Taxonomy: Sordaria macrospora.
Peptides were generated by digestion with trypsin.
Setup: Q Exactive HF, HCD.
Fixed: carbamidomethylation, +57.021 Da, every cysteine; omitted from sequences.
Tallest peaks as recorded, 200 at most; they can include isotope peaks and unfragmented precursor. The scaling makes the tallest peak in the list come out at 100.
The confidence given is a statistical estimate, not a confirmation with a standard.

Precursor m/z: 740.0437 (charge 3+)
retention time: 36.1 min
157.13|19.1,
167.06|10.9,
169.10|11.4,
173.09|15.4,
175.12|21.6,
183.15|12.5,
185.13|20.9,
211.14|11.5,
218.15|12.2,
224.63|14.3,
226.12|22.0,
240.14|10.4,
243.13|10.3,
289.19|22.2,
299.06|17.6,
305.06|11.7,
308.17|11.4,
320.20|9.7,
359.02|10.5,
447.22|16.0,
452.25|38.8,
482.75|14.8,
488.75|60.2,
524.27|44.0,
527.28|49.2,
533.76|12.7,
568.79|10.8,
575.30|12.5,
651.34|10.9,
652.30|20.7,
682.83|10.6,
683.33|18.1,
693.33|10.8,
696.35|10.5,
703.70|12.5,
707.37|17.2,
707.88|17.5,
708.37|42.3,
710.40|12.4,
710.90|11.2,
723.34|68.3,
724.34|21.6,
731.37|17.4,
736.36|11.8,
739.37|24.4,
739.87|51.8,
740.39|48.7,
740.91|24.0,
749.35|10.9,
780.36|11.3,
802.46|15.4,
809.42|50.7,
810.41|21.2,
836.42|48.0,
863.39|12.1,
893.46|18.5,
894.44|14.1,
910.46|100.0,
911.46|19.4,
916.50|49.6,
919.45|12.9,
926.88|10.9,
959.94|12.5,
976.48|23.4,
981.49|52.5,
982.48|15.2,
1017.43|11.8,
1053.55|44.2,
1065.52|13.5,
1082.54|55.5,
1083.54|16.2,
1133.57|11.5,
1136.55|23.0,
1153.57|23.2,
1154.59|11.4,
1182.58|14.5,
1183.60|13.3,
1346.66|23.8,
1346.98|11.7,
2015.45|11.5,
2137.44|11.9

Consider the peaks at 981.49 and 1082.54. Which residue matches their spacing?
They sit 101.05 apart, and that matches threonine (T) (residue mass 101.05).

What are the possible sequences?
IGHSAGEALGTAATATTNAAYAAK
Assignment confidence: 99%

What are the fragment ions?
157.13  internal-AL-CO
173.09  internal-TA
185.13  internal-AL
218.15  y2
289.19  y3
308.17  b3
447.22  b10^2
452.25  y4
488.75  b11-H2O^2
524.27  b12-H2O^2
568.79  b13^2
652.30  b7
683.33  y15-NH3^2
696.35  b16-H2O^2
708.37  y7
723.34  b8
724.34  b8 isotope
809.42  y8
836.42  b9
893.46  b10
910.46  y9
911.46  y9 isotope
976.48  b11-H2O
981.49  y10
1065.52  b12
1082.54  y11
1083.54  y11 isotope
1136.55  b13
1153.57  y12
1154.59  y12 isotope

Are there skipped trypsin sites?
No site was missed.